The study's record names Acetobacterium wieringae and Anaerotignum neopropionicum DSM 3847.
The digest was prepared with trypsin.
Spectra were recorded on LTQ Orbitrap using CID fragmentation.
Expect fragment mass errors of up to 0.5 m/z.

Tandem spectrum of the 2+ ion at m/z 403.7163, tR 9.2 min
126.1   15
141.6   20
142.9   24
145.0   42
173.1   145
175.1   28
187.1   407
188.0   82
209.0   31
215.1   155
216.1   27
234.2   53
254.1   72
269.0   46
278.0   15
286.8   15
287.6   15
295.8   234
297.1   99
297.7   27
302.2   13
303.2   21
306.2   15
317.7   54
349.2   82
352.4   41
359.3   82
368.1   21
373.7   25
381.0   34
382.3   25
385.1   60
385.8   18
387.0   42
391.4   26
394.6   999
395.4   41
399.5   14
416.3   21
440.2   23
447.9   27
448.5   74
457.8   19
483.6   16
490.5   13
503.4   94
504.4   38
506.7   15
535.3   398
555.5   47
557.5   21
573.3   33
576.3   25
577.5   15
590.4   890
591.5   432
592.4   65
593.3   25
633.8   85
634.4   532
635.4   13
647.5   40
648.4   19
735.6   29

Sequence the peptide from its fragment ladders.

The precursor m/z of 403.7163 at charge 2+ translates to a neutral mass of 805.418 Da.

y series, reading in from the C-terminus, initial value water plus a proton (19.018):
y2 234.2: +215.2 = perhaps K/Q + S, or N + T (order unknown)
y3 349.2: +115.0 = D
y(n) 535.3: +186.1 = perhaps W, or A + D, or E + G, or S + V (order unknown)
y(n) 634.4: +99.1 = V
y(n) 735.6: +101.2 = T
Difference between MH+ and the last y ion: 70.8 = A

b series, N-terminal residue first, counted from a proton (1.007):
b2 173.1: +172.1 = perhaps A + T, or D + G (order unknown)
b(n) 359.3: +186.2 = perhaps W, or A + D, or E + G, or S + V (order unknown)
b(n) 573.3: +214.0 = perhaps D + V, or L/I + T (order unknown)
Last b ion to MH+ minus water: 215.1 = perhaps K/Q + S, or N + T (order unknown)

Joining the ladders at b 359.3 and y 535.3: 87.2 = S
Joining the ladders at b 359.3 and y 349.2: 98.9 = V

These singly charged ions give only part of the sequence: ATVSVD[gap 215.2].

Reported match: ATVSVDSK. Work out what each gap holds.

215.2 = SK (calculated 215.127)
Whole peptide: calculated 805.418 Da, measured 805.418.

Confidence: 0.99
Fragment annotation: {"234.2": "y2", "349.2": "y3", "535.3": "y5", "634.4": "y6", "735.6": "y7", "173.1": "b2", "359.3": "b4", "573.3": "b6", "254.1": "b3-18", "394.6": "precursor-18(2+)", "635.4": "y6 13C"}